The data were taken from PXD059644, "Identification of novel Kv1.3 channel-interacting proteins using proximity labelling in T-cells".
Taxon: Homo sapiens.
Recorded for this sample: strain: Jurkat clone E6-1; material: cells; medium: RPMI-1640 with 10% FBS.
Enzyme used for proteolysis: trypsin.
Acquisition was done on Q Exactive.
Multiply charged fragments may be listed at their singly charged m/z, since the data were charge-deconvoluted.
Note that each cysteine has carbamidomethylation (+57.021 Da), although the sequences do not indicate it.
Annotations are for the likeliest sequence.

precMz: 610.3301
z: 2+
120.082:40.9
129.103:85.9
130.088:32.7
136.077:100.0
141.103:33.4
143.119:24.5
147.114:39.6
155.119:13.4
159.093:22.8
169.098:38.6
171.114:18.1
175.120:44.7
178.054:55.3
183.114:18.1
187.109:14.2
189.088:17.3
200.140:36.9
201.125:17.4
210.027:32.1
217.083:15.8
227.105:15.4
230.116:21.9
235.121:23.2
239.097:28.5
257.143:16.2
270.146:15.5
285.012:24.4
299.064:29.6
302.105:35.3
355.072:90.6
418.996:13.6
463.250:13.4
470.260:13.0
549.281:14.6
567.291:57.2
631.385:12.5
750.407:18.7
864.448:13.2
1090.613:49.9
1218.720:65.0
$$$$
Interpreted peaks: {"147.11": "y(1)", "463.25": "y(4)", "750.41": "y(7)", "169.10": "b(2)", "270.15": "b(3)", "470.26": "b(5)", "129.10": "y(1)-H2O", "130.09": "y(1)-NH3", "141.10": "a(2)"}
Possible sequences: {"PATSISSISQTK": "fair, 75%"}
Neutral mass: 1218.646 Da